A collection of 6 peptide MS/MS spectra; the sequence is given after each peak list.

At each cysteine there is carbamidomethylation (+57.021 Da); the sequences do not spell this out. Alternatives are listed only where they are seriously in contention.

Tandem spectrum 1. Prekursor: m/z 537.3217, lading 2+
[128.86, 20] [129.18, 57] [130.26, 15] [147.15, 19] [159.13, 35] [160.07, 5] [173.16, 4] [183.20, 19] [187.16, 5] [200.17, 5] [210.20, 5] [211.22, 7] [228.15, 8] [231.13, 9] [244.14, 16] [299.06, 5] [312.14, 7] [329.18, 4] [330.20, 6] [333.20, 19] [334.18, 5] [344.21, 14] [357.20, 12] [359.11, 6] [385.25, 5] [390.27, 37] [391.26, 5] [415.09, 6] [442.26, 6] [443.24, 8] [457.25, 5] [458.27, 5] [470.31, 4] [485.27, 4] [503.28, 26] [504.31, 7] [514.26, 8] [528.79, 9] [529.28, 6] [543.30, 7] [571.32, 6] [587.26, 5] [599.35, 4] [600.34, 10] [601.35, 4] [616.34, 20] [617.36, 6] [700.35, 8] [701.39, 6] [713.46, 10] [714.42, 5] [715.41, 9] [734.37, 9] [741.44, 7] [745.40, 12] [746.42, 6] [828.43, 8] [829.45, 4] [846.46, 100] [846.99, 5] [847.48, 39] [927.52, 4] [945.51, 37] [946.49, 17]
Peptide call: KVTEILGWK
Chance of being right: 99%
Other contenders: none in contention
Theoretical neutral mass: 1072.6281 Da
Protein: Inorganic pyrophosphatase (ppa, Q115M1)
Organism: Trichodesmium erythraeum
Residues whose order the peaks leave open: none
Peak identities:
[128.86, 20](unknown) [129.18, 57](y1-18) [130.26, 15](unknown) [147.15, 19](y1) [159.13, 35](imm(W)) [160.07, 5](unknown) [173.16, 4](unknown) [183.20, 19](unknown) [187.16, 5](unknown) [200.17, 5](a2) [210.20, 5](b2-18) [211.22, 7](b2-17) [228.15, 8](b2) [231.13, 9](unknown) [244.14, 16](unknown) [299.06, 5](unknown) [312.14, 7](b3-17) [329.18, 4](b3) [330.20, 6](unknown) [333.20, 19](y2) [334.18, 5](unknown) [344.21, 14](unknown) [357.20, 12](unknown) [359.11, 6](unknown) [385.25, 5](unknown) [390.27, 37](y3) [391.26, 5](y3 isotope) [415.09, 6](unknown) [442.26, 6](unknown) [443.24, 8](unknown) [457.25, 5](unknown) [458.27, 5](b4) [470.31, 4](unknown) [485.27, 4](y4-18) [503.28, 26](y4) [504.31, 7](y4 isotope) [514.26, 8](unknown) [528.79, 9](unknown) [529.28, 6](unknown) [543.30, 7](a5) [571.32, 6](b5) [587.26, 5](unknown) [599.35, 4](y5-17) [600.34, 10](unknown) [601.35, 4](unknown) [616.34, 20](y5) [617.36, 6](y5 isotope) [700.35, 8](unknown) [701.39, 6](unknown) [713.46, 10](a7) [714.42, 5](unknown) [715.41, 9](unknown) [734.37, 9](unknown) [741.44, 7](b7) [745.40, 12](y6) [746.42, 6](y6 isotope) [828.43, 8](y7-18) [829.45, 4](unknown) [846.46, 100](y7) [846.99, 5](unknown) [847.48, 39](unknown) [927.52, 4](unknown) [945.51, 37](y8) [946.49, 17](y8 isotope)

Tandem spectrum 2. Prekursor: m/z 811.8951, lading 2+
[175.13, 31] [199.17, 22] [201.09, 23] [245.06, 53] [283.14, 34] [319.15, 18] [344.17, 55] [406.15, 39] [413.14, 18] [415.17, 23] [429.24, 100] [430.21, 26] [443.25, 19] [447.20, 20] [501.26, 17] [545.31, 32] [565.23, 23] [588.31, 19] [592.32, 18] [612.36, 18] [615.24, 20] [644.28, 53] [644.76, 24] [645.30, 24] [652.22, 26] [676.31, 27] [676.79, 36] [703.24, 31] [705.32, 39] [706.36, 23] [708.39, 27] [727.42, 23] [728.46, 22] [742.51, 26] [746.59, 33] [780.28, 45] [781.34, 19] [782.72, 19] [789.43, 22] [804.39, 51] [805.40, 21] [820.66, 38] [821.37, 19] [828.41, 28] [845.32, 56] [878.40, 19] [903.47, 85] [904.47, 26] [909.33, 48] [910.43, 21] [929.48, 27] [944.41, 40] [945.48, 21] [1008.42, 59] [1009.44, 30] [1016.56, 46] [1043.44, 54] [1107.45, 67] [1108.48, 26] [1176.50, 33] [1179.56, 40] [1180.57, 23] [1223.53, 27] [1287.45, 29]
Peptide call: FGNQCIVVAIDACR
Chance of being right: 99%
Other contenders: none in contention
Theoretical neutral mass: 1621.7705 Da
Protein: Imidazole glycerol phosphate synthase subunit HisF (hisF, Q114P8)
Organism: Trichodesmium erythraeum
Residues whose order the peaks leave open: F1-N3, A9-D11, A12-C13
Peak identities:
[175.13, 31](y1) [199.17, 22](unknown) [201.09, 23](unknown) [245.06, 53](unknown) [283.14, 34](unknown) [319.15, 18](b3) [344.17, 55](unknown) [406.15, 39](y3) [413.14, 18](unknown) [415.17, 23](unknown) [429.24, 100](b4-18) [430.21, 26](unknown) [443.25, 19](y8-18^2) [447.20, 20](b4) [501.26, 17](unknown) [545.31, 32](unknown) [565.23, 23](unknown) [588.31, 19](unknown) [592.32, 18](unknown) [612.36, 18](unknown) [615.24, 20](unknown) [644.28, 53](unknown) [644.76, 24](unknown) [645.30, 24](unknown) [652.22, 26](unknown) [676.31, 27](unknown) [676.79, 36](unknown) [703.24, 31](b6-17) [705.32, 39](y6) [706.36, 23](y6 isotope) [708.39, 27](unknown) [727.42, 23](unknown) [728.46, 22](unknown) [742.51, 26](unknown) [746.59, 33](unknown) [780.28, 45](unknown) [781.34, 19](unknown) [782.72, 19](unknown) [789.43, 22](unknown) [804.39, 51](y7) [805.40, 21](y7 isotope) [820.66, 38](unknown) [821.37, 19](unknown) [828.41, 28](unknown) [845.32, 56](unknown) [878.40, 19](unknown) [903.47, 85](y8) [904.47, 26](y8 isotope) [909.33, 48](unknown) [910.43, 21](unknown) [929.48, 27](unknown) [944.41, 40](unknown) [945.48, 21](unknown) [1008.42, 59](unknown) [1009.44, 30](unknown) [1016.56, 46](y9) [1043.44, 54](unknown) [1107.45, 67](unknown) [1108.48, 26](unknown) [1176.50, 33](y10) [1179.56, 40](unknown) [1180.57, 23](unknown) [1223.53, 27](unknown) [1287.45, 29](unknown)

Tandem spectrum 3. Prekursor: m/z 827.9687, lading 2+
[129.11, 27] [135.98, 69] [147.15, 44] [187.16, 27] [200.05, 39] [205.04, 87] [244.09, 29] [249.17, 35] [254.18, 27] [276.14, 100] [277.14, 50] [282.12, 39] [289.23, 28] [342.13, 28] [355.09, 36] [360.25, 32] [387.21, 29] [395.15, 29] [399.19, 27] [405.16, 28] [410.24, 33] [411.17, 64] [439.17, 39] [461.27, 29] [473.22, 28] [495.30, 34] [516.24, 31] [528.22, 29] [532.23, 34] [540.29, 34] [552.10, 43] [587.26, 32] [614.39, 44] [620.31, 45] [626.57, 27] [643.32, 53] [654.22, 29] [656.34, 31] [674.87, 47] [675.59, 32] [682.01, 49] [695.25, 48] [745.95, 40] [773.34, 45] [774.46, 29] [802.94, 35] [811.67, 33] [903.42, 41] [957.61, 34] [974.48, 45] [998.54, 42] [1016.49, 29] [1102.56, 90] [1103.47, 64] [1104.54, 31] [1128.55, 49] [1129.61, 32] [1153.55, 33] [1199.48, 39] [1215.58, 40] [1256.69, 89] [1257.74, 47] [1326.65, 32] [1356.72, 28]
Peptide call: VSLVGAGMIGRPEVAAK
Chance of being right: 90%
Other contenders: none in contention
Theoretical neutral mass: 1653.9236 Da
Protein: aspartate kinase (Tery_0087, Q11A81)
Organism: Trichodesmium erythraeum
Residues whose order the peaks leave open: V1-S2, L3-V4, G7-R11, P12-V14
Peak identities:
[129.11, 27](y1-18) [135.98, 69](unknown) [147.15, 44](y1) [187.16, 27](b2) [200.05, 39](unknown) [205.04, 87](unknown) [244.09, 29](unknown) [249.17, 35](unknown) [254.18, 27](unknown) [276.14, 100](unknown) [277.14, 50](unknown) [282.12, 39](b3-18) [289.23, 28](y3) [342.13, 28](unknown) [355.09, 36](unknown) [360.25, 32](unknown) [387.21, 29](unknown) [395.15, 29](unknown) [399.19, 27](b4) [405.16, 28](y8-18^2) [410.24, 33](unknown) [411.17, 64](unknown) [439.17, 39](unknown) [461.27, 29](unknown) [473.22, 28](unknown) [495.30, 34](unknown) [516.24, 31](unknown) [528.22, 29](unknown) [532.23, 34](unknown) [540.29, 34](unknown) [552.10, 43](unknown) [587.26, 32](unknown) [614.39, 44](y6) [620.31, 45](unknown) [626.57, 27](unknown) [643.32, 53](unknown) [654.22, 29](unknown) [656.34, 31](unknown) [674.87, 47](unknown) [675.59, 32](unknown) [682.01, 49](unknown) [695.25, 48](unknown) [745.95, 40](unknown) [773.34, 45](unknown) [774.46, 29](unknown) [802.94, 35](unknown) [811.67, 33](unknown) [903.42, 41](unknown) [957.61, 34](unknown) [974.48, 45](unknown) [998.54, 42](unknown) [1016.49, 29](unknown) [1102.56, 90](unknown) [1103.47, 64](unknown) [1104.54, 31](unknown) [1128.55, 49](y11) [1129.61, 32](y11 isotope) [1153.55, 33](unknown) [1199.48, 39](y12) [1215.58, 40](unknown) [1256.69, 89](y13) [1257.74, 47](y13 isotope) [1326.65, 32](unknown) [1356.72, 28](unknown)

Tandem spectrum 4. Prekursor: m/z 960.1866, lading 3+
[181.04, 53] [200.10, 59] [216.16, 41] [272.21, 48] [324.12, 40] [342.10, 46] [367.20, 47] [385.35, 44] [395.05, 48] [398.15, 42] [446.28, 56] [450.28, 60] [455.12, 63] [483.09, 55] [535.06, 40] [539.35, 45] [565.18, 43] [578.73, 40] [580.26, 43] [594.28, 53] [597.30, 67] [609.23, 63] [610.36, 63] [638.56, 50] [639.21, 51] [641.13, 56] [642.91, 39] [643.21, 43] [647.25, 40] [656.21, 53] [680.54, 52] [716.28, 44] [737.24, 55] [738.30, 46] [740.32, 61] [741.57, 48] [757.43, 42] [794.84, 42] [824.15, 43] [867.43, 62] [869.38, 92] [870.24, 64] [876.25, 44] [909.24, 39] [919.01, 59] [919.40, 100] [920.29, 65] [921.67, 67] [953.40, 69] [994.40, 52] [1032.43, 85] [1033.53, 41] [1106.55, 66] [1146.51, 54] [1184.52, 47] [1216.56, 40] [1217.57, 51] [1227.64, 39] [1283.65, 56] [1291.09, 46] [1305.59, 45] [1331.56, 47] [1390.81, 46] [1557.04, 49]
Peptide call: GLAQIQEPSSIPTLINALLNDEDTVVK
Chance of being right: 90%
Other contenders: none in contention
Theoretical neutral mass: 2877.5335 Da
Protein: PBS lyase HEAT-like repeat (Tery_0987, Q117F7)
Organism: Trichodesmium erythraeum
Residues whose order the peaks leave open: G1-E7, P8-N16, N20-D23, T24-K27
Peak identities:
[181.04, 53](unknown) [200.10, 59](unknown) [216.16, 41](unknown) [272.21, 48](unknown) [324.12, 40](unknown) [342.10, 46](unknown) [367.20, 47](unknown) [385.35, 44](unknown) [395.05, 48](unknown) [398.15, 42](unknown) [446.28, 56](y4) [450.28, 60](unknown) [455.12, 63](unknown) [483.09, 55](unknown) [535.06, 40](unknown) [539.35, 45](unknown) [565.18, 43](unknown) [578.73, 40](unknown) [580.26, 43](unknown) [594.28, 53](unknown) [597.30, 67](unknown) [609.23, 63](unknown) [610.36, 63](unknown) [638.56, 50](unknown) [639.21, 51](unknown) [641.13, 56](unknown) [642.91, 39](unknown) [643.21, 43](unknown) [647.25, 40](unknown) [656.21, 53](unknown) [680.54, 52](unknown) [716.28, 44](unknown) [737.24, 55](unknown) [738.30, 46](unknown) [740.32, 61](b7) [741.57, 48](unknown) [757.43, 42](unknown) [794.84, 42](unknown) [824.15, 43](unknown) [867.43, 62](b17^2) [869.38, 92](unknown) [870.24, 64](unknown) [876.25, 44](unknown) [909.24, 39](unknown) [919.01, 59](unknown) [919.40, 100](y8) [920.29, 65](y8 isotope) [921.67, 67](unknown) [953.40, 69](unknown) [994.40, 52](unknown) [1032.43, 85](y9) [1033.53, 41](y9 isotope) [1106.55, 66](b11-18) [1146.51, 54](unknown) [1184.52, 47](unknown) [1216.56, 40](y11) [1217.57, 51](b23^2) [1227.64, 39](unknown) [1283.65, 56](unknown) [1291.09, 46](unknown) [1305.59, 45](unknown) [1331.56, 47](unknown) [1390.81, 46](unknown) [1557.04, 49](unknown)

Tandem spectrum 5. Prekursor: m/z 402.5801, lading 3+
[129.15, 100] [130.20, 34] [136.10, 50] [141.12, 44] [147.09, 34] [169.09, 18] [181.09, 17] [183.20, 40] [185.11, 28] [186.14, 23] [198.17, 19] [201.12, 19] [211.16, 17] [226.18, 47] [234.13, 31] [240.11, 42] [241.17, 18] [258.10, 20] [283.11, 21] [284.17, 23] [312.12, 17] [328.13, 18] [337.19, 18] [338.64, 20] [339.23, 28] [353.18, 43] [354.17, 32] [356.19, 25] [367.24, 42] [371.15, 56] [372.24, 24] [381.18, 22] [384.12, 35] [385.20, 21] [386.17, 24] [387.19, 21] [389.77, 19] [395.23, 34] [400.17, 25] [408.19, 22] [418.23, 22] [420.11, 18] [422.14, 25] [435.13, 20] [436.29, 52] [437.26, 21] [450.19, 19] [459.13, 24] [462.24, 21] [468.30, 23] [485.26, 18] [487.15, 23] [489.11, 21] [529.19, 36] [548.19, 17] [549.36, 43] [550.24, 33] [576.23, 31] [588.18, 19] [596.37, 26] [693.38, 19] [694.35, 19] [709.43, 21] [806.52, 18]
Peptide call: KELPKPLPANV
Chance of being right: 98%
Other contenders: none in contention
Theoretical neutral mass: 1204.7180 Da
Protein: ATP-dependent Clp protease proteolytic subunit (Tery_1246, Q116I1)
Organism: Trichodesmium erythraeum
Residues whose order the peaks leave open: K1-E2, P8-V11
Peak identities:
[129.15, 100](unknown) [130.20, 34](unknown) [136.10, 50](unknown) [141.12, 44](unknown) [147.09, 34](unknown) [169.09, 18](unknown) [181.09, 17](unknown) [183.20, 40](unknown) [185.11, 28](unknown) [186.14, 23](unknown) [198.17, 19](unknown) [201.12, 19](unknown) [211.16, 17](unknown) [226.18, 47](unknown) [234.13, 31](unknown) [240.11, 42](b2-18) [241.17, 18](unknown) [258.10, 20](b2) [283.11, 21](unknown) [284.17, 23](unknown) [312.12, 17](unknown) [328.13, 18](unknown) [337.19, 18](unknown) [338.64, 20](unknown) [339.23, 28](unknown) [353.18, 43](b3-18) [354.17, 32](unknown) [356.19, 25](unknown) [367.24, 42](unknown) [371.15, 56](b3) [372.24, 24](unknown) [381.18, 22](unknown) [384.12, 35](unknown) [385.20, 21](unknown) [386.17, 24](unknown) [387.19, 21](unknown) [389.77, 19](unknown) [395.23, 34](unknown) [400.17, 25](y4) [408.19, 22](unknown) [418.23, 22](y8^2) [420.11, 18](unknown) [422.14, 25](unknown) [435.13, 20](unknown) [436.29, 52](unknown) [437.26, 21](unknown) [450.19, 19](b4-18) [459.13, 24](unknown) [462.24, 21](unknown) [468.30, 23](b4) [485.26, 18](unknown) [487.15, 23](unknown) [489.11, 21](unknown) [529.19, 36](unknown) [548.19, 17](unknown) [549.36, 43](unknown) [550.24, 33](unknown) [576.23, 31](unknown) [588.18, 19](unknown) [596.37, 26](b5) [693.38, 19](b6) [694.35, 19](unknown) [709.43, 21](unknown) [806.52, 18](b7)

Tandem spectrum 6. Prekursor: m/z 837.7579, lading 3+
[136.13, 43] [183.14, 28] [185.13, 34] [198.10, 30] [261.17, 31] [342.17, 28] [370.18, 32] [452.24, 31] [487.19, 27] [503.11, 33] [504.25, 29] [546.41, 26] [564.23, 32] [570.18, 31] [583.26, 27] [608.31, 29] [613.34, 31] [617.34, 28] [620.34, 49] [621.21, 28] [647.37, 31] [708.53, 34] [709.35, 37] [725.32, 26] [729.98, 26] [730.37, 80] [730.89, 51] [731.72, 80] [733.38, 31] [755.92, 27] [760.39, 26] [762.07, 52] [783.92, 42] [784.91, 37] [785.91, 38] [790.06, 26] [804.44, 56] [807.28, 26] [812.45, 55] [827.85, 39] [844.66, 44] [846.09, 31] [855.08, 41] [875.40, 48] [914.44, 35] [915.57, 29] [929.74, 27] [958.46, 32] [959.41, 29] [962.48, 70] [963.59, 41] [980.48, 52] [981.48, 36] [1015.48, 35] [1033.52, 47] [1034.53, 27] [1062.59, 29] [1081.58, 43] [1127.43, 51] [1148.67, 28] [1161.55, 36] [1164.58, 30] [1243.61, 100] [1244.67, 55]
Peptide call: IQQFTEYDDKPIASAAIATICR
Chance of being right: 90%
Other contenders: none in contention
Theoretical neutral mass: 2510.2475 Da
Protein: PBS lyase HEAT-like repeat (Tery_0990, Q117F4)
Organism: Trichodesmium erythraeum
Residues whose order the peaks leave open: I1-Q3, F4-K10, P11-I12, A18-R22
Peak identities:
[136.13, 43](imm(Y)) [183.14, 28](unknown) [185.13, 34](unknown) [198.10, 30](unknown) [261.17, 31](unknown) [342.17, 28](a3) [370.18, 32](b3) [452.24, 31](unknown) [487.19, 27](unknown) [503.11, 33](unknown) [504.25, 29](unknown) [546.41, 26](unknown) [564.23, 32](unknown) [570.18, 31](unknown) [583.26, 27](y16-18^3 or y16-17^3) [608.31, 29](unknown) [613.34, 31](unknown) [617.34, 28](unknown) [620.34, 49](y5) [621.21, 28](unknown) [647.37, 31](unknown) [708.53, 34](unknown) [709.35, 37](unknown) [725.32, 26](unknown) [729.98, 26](unknown) [730.37, 80](unknown) [730.89, 51](unknown) [731.72, 80](unknown) [733.38, 31](y6) [755.92, 27](unknown) [760.39, 26](unknown) [762.07, 52](unknown) [783.92, 42](unknown) [784.91, 37](unknown) [785.91, 38](unknown) [790.06, 26](unknown) [804.44, 56](y7) [807.28, 26](unknown) [812.45, 55](unknown) [827.85, 39](unknown) [844.66, 44](unknown) [846.09, 31](unknown) [855.08, 41](unknown) [875.40, 48](y8) [914.44, 35](unknown) [915.57, 29](unknown) [929.74, 27](unknown) [958.46, 32](unknown) [959.41, 29](unknown) [962.48, 70](y9) [963.59, 41](y9 isotope) [980.48, 52](unknown) [981.48, 36](unknown) [1015.48, 35](unknown) [1033.52, 47](y10) [1034.53, 27](y10 isotope) [1062.59, 29](y19-18^2) [1081.58, 43](unknown) [1127.43, 51](unknown) [1148.67, 28](unknown) [1161.55, 36](unknown) [1164.58, 30](unknown) [1243.61, 100](y12) [1244.67, 55](y12 isotope)

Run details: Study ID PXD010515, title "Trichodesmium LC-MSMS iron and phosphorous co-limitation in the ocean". organism=Trichodesmium erythraeum IMS101. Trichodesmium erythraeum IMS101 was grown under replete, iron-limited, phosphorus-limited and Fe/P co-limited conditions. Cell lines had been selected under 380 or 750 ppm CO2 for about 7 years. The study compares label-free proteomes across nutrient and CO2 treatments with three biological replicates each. Protease used: trypsin. The experiment used Orbitrap Fusion as its mass spectrometer. Fragments were measured at unit resolution, so match them within 0.5 m/z.